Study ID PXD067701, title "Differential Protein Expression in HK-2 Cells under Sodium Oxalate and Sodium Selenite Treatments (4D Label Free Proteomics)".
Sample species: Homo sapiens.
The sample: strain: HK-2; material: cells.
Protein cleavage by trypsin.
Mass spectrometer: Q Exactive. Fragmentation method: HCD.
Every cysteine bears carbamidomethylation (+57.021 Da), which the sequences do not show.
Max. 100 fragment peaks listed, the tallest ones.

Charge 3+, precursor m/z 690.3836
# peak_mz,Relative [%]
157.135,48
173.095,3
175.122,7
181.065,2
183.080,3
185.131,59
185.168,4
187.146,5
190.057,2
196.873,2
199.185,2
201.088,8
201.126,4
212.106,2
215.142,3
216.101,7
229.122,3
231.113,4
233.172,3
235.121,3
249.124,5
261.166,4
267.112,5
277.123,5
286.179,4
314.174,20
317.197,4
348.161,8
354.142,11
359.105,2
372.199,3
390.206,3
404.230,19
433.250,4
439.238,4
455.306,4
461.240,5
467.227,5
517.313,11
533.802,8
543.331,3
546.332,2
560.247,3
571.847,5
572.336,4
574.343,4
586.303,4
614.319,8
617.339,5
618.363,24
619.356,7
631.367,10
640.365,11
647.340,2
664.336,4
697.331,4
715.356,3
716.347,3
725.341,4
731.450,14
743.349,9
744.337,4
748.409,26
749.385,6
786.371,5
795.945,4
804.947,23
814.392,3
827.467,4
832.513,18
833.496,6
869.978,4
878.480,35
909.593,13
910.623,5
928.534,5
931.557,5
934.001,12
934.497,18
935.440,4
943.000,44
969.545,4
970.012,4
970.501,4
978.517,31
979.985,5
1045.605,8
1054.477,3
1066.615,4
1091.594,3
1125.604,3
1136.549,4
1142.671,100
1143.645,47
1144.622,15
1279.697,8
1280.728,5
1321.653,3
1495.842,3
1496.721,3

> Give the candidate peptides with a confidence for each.
LAEFLSEHPNVTLTISAAR (confidence 0.99)

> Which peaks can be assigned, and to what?
157.135 = a2 | 173.095 = AE-28 internal | 175.122 = y1 | 183.080 = AE-18 internal | 185.131 = b2 | 187.146 = TL-28 internal | 201.088 = AE internal | 201.126 = LS internal | 212.106 = PN internal | 215.142 = TL internal | 235.121 = HP internal | 249.124 = EF-28 internal | 267.112 = EH internal | 277.123 = EF internal | 286.179 = a3 | 314.174 = b3 | 317.197 = y3 | 348.161 = AEF internal | 354.142 = SEH internal | 390.206 = EFL internal | 404.230 = y4 | 433.250 = a4 | 461.240 = b4 | 467.227 = LSEH internal | 517.313 = y5 | 618.363 = y6 | 631.367 = y12-18^2 | 640.365 = y12^2 | 731.450 = y7 | 748.409 = y14^2 | 795.945 = y15-18^2 | 804.947 = y15^2 | 832.513 = y8 | 869.978 = y16-17^2 | 878.480 = y16^2 | 931.557 = y9 | 934.001 = y17-18^2 | 934.497 = y17-17^2 | 943.000 = y17^2 | 970.012 = y18-17^2 | 978.517 = y18^2 | 1045.605 = y10 | 1142.671 = y11 | 1279.697 = y12 | 1321.653 = b12-17

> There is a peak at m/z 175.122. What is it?
The annotation at m/z 175.122 is y1, which stands for the last residue (R), charge 1+.

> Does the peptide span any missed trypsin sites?
It has none.

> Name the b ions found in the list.
b2, b3 and b4.